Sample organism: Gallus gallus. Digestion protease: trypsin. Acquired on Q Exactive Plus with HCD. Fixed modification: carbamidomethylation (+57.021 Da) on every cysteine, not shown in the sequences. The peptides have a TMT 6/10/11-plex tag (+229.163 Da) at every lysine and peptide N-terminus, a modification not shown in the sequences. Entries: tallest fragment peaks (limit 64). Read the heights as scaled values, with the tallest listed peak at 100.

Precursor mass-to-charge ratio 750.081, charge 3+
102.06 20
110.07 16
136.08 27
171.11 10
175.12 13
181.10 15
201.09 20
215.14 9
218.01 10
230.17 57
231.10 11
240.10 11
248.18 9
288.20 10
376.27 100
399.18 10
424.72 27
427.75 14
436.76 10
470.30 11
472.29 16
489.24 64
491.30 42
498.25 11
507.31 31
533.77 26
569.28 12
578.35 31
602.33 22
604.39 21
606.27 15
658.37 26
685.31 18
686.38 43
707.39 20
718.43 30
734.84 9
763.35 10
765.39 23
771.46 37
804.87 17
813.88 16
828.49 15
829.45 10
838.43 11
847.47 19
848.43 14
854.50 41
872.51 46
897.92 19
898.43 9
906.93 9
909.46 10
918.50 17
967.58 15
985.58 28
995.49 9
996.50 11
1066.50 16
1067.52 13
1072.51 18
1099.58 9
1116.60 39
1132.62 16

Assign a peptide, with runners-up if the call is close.
LEWLTLM[Oxidation]PTAENLDK
Confidence in the match: high, 99%

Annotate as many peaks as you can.
102.06 imm(E), 230.17 intact tag, 376.27 y1, 399.18 int. PTAE, 472.29 b2, 491.30 y2, 604.39 y3, 658.37 b3, 718.43 y4, 771.46 b4, 829.45 y5-H2O, 847.47 y5, 854.50 b5-H2O, 872.51 b5, 918.50 y6, 967.58 b6-H2O, 985.58 b6, 1099.58 y8-NH3, 1116.60 y8, 1132.62 b7